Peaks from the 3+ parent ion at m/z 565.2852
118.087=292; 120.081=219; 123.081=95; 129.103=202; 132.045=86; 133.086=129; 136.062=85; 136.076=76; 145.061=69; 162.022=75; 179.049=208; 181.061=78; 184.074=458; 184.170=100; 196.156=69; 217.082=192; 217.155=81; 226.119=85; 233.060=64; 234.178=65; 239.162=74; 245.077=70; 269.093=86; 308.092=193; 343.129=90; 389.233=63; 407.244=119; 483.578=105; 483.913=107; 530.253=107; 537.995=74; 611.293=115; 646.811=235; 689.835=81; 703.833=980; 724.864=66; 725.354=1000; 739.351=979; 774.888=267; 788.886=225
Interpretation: FDRDNNRVGFANAVV
Estimated confidence: 0.90
Modifications: none
Formula: C73H112N24O23
Theoretical neutral mass: 1692.8332 Da
Explained intensity: 40%
Bonds covered: 5 of 14
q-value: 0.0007
From protein: Cathepsin D (Ctsd, P18242)
Position in protein: 395-409
Organism: Mus musculus
Neutral mass: 1692.834 Da
Matched peaks: y1 = 118.09, imm(F) = 120.08, y2 = 217.16, b10++ = 611.29, b11++ = 646.81, b12++ = 703.83, b13++ = 739.35, b14++ = 788.89

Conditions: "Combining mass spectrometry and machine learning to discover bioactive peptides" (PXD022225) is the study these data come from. Source species: Mus musculus. A protease was not used on the sample before the peptides were measured. The fragmentation method was HCD.